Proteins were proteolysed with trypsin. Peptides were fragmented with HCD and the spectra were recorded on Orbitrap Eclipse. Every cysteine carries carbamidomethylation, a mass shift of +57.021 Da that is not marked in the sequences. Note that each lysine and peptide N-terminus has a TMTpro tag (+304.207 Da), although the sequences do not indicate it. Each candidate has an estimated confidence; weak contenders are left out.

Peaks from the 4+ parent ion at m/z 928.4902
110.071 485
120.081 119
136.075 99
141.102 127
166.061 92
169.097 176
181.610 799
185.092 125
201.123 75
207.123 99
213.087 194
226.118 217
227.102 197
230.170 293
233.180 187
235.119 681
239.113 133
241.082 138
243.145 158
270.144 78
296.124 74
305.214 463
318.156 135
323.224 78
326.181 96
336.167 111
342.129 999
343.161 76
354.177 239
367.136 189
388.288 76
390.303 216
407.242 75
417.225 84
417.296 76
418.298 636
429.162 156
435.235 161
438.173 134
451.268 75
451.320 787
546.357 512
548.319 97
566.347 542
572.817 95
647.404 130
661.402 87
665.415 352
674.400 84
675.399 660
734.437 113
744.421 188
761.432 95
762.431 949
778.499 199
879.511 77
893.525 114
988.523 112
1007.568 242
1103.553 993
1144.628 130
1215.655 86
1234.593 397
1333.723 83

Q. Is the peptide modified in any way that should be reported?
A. Negative.

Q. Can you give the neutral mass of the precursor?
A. 3709.932 Da, i.e. (m/z − 1.00728) × 4.

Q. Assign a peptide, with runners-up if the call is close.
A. LQESPEDMPAGQTPHTVILFAHNDLVDK
Posterior probability: 99%

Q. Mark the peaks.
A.
y1: 451.320
y2: 566.347
y3: 665.415
y4: 778.499
y5: 893.525
y6: 1007.568
y7: 1144.628
y7++: 572.817
y8: 1215.655
b1: 418.298
b2: 546.357
b3: 675.399
b4: 762.431
b6: 988.523
b7: 1103.553
b8: 1234.593
b4-H2O: 744.421
a1: 390.303
a3: 647.404
a4: 734.437
int. PA-CO: 141.102
int. PA: 169.097
int. SP: 185.092
int. TV: 201.123
int. PH-CO: 207.123
int. PAG: 226.118
int. PE: 227.102
int. PH: 235.119
int. HT: 239.113
int. TPH-H2O: 318.156
int. TPH: 336.167
int. PED: 342.129
int. NDL: 343.161
int. PAGQ: 354.177
int. HND: 367.136
int. SPED: 429.162
int. PHTV: 435.235
int. AHND: 438.173
int. HTVI: 451.268
int. PHTVI: 548.319
int. PHTVIL: 661.402
immonium H: 110.071
immonium F: 120.081
cleaved tag: 305.214